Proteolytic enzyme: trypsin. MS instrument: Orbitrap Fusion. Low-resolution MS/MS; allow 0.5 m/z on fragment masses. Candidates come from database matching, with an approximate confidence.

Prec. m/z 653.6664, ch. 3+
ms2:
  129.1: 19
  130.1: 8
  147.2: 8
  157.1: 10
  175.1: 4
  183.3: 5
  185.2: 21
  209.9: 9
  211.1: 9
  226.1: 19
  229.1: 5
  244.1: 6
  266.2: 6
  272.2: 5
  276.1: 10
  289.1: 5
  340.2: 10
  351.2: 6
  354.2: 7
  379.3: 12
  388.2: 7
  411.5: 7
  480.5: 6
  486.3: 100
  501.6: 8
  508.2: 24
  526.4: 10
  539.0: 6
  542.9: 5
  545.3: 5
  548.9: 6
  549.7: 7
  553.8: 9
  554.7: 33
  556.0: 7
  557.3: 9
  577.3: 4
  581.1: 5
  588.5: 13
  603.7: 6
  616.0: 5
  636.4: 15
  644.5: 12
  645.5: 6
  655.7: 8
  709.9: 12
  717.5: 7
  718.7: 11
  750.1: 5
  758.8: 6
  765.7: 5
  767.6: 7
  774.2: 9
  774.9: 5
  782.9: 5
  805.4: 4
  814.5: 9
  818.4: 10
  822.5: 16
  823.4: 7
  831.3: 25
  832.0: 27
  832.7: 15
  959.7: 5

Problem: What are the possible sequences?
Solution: LAIPQQSDFHNNRYQK (confidence 99%)

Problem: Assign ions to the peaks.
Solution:
147.2 y1
822.5 y6
553.8 y8++
718.7 y11++
782.9 y12++
831.3 y13++
554.7 y13+++
185.2 b2
508.2 b13+++
129.1 y1-H2O
577.3 y4-NH3
805.4 y6-NH3
709.9 y11-H2O++
157.1 a2
823.4 y6 M+1

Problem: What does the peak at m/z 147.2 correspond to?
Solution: The ion y1 gives the peak at m/z 147.2; it corresponds to the last residue (K), charge 1+.